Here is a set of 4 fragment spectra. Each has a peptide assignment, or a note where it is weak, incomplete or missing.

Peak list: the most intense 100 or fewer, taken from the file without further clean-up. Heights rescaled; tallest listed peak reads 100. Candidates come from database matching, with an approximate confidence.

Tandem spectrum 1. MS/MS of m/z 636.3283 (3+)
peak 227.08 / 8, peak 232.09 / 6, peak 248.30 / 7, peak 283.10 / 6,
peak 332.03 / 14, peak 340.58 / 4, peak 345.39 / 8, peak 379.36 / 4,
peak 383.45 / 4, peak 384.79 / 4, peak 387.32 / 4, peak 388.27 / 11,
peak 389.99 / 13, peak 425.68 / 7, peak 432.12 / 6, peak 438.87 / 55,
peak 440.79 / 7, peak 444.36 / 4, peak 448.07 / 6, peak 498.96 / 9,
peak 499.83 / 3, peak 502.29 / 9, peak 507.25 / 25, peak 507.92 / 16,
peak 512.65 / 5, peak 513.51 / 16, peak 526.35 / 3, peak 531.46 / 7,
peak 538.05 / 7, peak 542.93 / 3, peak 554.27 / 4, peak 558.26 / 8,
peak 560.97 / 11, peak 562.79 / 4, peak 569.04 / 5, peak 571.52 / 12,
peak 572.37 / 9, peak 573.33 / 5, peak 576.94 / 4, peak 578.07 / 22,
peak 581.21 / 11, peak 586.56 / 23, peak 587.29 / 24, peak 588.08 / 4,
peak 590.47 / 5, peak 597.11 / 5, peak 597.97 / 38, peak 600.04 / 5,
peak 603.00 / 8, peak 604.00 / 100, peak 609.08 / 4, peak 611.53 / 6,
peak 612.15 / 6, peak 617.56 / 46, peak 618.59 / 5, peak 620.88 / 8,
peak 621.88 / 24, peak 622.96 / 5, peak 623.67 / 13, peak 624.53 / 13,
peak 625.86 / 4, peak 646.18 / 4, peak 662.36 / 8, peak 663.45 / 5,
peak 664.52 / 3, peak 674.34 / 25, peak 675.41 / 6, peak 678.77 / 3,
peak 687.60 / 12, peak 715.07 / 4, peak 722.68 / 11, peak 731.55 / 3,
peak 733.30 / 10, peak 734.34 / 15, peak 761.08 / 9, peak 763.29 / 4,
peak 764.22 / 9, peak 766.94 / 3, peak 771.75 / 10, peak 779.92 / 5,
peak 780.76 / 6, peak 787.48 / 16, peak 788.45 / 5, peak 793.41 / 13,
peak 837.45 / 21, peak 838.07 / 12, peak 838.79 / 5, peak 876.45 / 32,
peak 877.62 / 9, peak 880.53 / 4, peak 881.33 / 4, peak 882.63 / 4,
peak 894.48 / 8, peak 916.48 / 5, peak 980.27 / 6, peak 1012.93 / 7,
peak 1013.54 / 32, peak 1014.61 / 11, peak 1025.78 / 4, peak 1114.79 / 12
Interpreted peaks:
m/z 387.32: y3 +IVR
m/z 502.29: y4 +D
m/z 674.34: y6 +GD
m/z 787.48: y7 +I
m/z 916.48: y8 +E
m/z 1013.54: y9 +P
m/z 507.25: y9^2+
m/z 558.26: y10^2+ +T
m/z 793.41: b6
m/z 894.48: b7 +T
m/z 560.97: b9^2+ +PE
m/z 617.56: b10^2+ +I
m/z 761.08: b13^2+ +GDD
m/z 248.30: b4-H3PO4^2+
m/z 662.36: b5-H2O
m/z 604.00: precursor-H3PO4^3+
m/z 675.41: y6 isotope
m/z 788.45: y7 isotope
m/z 1014.61: y9 isotope
Hits:
1. RRS[+79.9663]ISITPEIGDDIVR 0.65
2. RRSIS[+79.9663]ITPEIGDDIVR 0.25

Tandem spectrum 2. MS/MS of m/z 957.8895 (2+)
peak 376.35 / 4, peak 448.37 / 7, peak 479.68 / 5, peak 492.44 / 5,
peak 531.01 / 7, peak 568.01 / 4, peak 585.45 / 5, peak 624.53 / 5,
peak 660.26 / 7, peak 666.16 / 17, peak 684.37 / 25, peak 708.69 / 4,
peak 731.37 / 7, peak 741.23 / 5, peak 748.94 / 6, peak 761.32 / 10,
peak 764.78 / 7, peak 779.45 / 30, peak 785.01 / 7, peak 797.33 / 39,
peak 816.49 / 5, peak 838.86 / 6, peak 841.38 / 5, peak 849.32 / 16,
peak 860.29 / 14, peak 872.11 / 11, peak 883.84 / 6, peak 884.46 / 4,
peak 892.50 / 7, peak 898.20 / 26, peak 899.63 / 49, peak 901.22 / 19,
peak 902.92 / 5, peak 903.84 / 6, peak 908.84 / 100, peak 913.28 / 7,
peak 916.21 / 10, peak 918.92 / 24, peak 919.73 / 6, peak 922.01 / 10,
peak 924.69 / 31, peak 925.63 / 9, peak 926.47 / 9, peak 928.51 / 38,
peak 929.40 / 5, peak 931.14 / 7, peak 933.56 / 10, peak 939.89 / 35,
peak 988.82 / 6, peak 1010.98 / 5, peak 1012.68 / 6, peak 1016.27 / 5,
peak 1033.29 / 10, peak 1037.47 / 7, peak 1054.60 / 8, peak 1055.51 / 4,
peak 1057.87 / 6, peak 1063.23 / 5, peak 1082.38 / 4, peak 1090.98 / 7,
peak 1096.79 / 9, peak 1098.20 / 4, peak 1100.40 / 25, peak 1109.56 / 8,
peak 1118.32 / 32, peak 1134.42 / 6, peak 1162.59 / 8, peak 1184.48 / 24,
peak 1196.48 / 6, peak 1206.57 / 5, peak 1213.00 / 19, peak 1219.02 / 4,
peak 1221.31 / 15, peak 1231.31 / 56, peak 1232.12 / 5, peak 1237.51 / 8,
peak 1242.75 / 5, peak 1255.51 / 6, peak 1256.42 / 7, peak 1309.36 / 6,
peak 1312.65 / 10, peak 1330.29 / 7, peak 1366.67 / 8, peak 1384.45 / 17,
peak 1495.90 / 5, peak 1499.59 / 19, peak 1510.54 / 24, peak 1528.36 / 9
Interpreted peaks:
m/z 531.01: y4
m/z 860.29: y7 +EAE
m/z 1118.32: y9 +EE
m/z 1231.31: y10 +I
m/z 684.37: b7
m/z 797.33: b8 +I
m/z 926.47: b9 +E
m/z 1184.48: b11 +EE
m/z 1255.51: b12 +A
m/z 1384.45: b13 +E
m/z 1499.59: b14 +D
m/z 1510.54: y13-H2O
m/z 666.16: b7-H2O
m/z 779.45: b8-H2O
m/z 1037.47: b10-H2O
m/z 1237.51: b12-H2O
m/z 908.84: precursor-H3PO4^2+
m/z 1232.12: y10 isotope
Hits:
1. EGSLPTVIEEEAEDS[+79.9663]ET 0.99
Modifications: phosphorylation on S15; Monoisotopic mass: 1913.7667 Da; Intensity explained: 39%; Stretches of unproven order: E1-V7, S15-T17

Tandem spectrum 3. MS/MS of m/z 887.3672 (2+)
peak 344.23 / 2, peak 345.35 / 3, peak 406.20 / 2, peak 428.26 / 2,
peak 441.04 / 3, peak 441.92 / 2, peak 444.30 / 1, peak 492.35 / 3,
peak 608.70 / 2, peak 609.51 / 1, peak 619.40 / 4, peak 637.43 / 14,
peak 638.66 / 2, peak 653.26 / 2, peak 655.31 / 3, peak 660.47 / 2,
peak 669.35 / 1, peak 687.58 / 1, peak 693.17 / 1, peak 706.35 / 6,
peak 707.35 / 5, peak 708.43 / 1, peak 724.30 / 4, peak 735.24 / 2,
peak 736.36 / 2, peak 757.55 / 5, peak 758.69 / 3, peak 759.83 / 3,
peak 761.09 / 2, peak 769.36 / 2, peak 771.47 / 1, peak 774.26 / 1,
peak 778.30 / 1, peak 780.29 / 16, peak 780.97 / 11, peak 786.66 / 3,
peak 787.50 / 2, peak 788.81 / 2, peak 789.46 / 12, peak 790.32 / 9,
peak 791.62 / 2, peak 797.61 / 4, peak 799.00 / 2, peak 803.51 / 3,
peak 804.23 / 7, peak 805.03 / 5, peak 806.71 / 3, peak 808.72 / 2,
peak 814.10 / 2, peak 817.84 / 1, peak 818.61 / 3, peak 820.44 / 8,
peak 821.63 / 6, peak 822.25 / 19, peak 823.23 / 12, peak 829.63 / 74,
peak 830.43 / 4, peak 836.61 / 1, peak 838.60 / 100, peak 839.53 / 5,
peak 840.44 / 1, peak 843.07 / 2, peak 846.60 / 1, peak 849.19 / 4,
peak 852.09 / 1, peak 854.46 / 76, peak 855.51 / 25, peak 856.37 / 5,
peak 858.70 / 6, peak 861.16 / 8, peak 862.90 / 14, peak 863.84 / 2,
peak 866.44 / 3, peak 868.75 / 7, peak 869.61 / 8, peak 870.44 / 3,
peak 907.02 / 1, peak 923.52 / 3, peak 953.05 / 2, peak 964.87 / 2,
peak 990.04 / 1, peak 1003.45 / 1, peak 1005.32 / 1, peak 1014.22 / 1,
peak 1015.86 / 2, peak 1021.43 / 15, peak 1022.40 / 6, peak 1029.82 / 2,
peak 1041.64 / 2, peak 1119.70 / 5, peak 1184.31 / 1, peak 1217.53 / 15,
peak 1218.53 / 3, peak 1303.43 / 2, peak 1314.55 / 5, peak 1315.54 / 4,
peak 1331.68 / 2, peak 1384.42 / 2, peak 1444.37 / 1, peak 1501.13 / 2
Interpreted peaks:
m/z 345.35: y3 +IGR
m/z 492.35: y4 +M[+15.9949]
m/z 660.47: y6 +PA
m/z 757.55: y7 +P
m/z 854.46: y8 +P
m/z 1021.43: y9 +S[+79.9663]
m/z 1217.53: y11 +PV
m/z 1384.42: y12 +S[+79.9663]
m/z 780.29: y14^2+ +SS
m/z 923.52: y9-H3PO4
m/z 1119.70: y11-H3PO4
m/z 655.31: b8-H3PO4
m/z 735.24: b8-H2O
m/z 822.25: b9-H3PO4
m/z 838.60: precursor-H3PO4^2+
m/z 758.69: y7 isotope
m/z 823.23: b9-H3PO4 isotope
m/z 855.51: y8 isotope
m/z 1218.53: y11 isotope
Hits:
1. TGGSSS[+79.9663]PVS[+79.9663]PPPAM[+15.9949]IGR 0.70
2. TGGSS[+79.9663]SPVS[+79.9663]PPPAM[+15.9949]IGR 0.15
3. TGGS[+79.9663]SSPVS[+79.9663]PPPAM[+15.9949]IGR 0.10

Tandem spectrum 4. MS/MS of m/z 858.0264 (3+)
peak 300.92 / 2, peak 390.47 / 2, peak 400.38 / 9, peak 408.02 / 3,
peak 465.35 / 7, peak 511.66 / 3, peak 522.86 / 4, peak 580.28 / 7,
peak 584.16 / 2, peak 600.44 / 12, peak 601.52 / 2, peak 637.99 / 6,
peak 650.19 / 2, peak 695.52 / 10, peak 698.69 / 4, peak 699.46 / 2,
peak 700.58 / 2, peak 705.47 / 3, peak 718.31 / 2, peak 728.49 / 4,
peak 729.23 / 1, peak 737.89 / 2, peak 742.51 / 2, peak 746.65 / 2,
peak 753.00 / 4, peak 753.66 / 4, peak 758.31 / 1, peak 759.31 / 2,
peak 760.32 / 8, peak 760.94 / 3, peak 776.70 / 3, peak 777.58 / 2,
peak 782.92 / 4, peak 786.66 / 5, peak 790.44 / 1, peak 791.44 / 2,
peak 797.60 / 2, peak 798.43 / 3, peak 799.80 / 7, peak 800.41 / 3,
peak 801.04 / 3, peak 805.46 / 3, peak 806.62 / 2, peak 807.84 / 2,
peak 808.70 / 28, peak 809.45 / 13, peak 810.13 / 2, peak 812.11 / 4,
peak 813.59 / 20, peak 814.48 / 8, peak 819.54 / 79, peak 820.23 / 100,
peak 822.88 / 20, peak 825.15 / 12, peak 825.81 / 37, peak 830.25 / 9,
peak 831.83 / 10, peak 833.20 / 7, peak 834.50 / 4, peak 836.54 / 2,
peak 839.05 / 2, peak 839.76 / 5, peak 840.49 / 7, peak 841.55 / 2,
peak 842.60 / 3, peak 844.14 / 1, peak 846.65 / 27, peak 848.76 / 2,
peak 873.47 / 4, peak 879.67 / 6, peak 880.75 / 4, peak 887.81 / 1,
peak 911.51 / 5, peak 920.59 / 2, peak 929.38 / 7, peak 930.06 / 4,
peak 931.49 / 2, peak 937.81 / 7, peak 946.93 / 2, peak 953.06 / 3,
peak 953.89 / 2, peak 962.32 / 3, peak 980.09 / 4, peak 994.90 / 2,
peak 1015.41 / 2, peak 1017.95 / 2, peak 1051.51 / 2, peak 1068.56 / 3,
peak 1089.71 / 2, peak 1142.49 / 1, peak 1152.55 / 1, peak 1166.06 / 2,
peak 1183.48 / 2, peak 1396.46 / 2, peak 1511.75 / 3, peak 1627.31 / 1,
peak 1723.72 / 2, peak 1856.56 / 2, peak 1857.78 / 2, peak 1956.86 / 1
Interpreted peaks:
m/z 600.44: y5
m/z 929.38: y8 +DDV
m/z 465.35: y8^2+
m/z 522.86: y9^2+ +D
m/z 580.28: y10^2+ +D
m/z 637.99: y11^2+ +D
m/z 695.52: y12^2+ +D
m/z 753.00: y13^2+ +D
m/z 831.83: y15^2+ +GT
m/z 1068.56: b9
m/z 911.51: y8-H2O
m/z 809.45: y21-H2O^3+
m/z 1396.46: b12-NH3
m/z 813.59: b14-H2O^2+
m/z 1856.56: b16-NH3
m/z 825.81: precursor-H3PO4^3+
m/z 601.52: y5 isotope
Hits:
1. QLS[+79.9663]TREDGTDDDDDDDVPISKR 0.55
2. QLSTREDGT[+79.9663]DDDDDDDVPISKR 0.30
3. QLST[+79.9663]REDGTDDDDDDDVPISKR 0.10

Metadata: The sample is from Arabidopsis thaliana. Peptides were produced with trypsin as the protease. Data were collected on LTQ Orbitrap. Fragment m/z values are accurate only to about 0.5.